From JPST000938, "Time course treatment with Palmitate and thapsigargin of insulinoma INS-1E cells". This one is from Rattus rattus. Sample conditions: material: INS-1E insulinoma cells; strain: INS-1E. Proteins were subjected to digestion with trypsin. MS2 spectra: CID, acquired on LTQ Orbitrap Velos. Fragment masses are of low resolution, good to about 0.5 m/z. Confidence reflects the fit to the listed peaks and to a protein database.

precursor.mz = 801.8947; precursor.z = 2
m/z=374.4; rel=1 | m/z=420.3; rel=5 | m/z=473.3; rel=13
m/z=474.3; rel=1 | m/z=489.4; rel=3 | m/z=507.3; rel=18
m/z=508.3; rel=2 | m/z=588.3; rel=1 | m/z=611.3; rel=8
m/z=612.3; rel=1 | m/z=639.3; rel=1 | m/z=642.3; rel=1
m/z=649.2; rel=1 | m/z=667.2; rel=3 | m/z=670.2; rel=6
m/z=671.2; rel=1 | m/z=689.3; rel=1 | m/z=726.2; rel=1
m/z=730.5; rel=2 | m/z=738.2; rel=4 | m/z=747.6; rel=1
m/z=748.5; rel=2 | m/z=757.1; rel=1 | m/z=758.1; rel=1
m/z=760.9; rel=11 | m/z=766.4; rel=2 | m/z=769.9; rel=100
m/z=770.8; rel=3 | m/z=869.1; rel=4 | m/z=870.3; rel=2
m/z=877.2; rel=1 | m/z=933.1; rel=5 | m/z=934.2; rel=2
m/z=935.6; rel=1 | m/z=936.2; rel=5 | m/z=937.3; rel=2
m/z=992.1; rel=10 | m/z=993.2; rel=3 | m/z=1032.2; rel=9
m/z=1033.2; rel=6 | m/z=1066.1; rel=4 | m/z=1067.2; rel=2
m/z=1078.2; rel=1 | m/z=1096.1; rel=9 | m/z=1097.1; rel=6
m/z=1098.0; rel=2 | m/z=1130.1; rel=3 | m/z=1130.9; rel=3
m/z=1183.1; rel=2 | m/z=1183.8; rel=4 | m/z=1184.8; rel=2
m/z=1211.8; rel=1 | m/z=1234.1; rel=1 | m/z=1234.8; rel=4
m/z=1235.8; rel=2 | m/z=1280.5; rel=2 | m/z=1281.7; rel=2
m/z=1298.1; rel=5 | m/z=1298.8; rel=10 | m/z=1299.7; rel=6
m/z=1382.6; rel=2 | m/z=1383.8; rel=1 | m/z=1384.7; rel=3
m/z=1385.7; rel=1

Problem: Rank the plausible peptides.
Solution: [+304.2054]-SDYPM[+15.9949]TDGQLR
Probability: 0.90
Also possible: nothing close

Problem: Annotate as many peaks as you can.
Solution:
473.3	y4
933.1	y8
1096.1	y9
507.3	b2
670.2	b3
474.3	y4 13C
508.3	b2 13C
934.2	y8 13C
1097.1	y9 13C

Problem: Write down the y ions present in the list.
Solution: y4, y8 and y9.

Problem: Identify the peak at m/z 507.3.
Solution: mz=507.3; ion=b2; description=the first 2 residues (SD), charge 1+

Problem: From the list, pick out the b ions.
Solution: b2 and b3.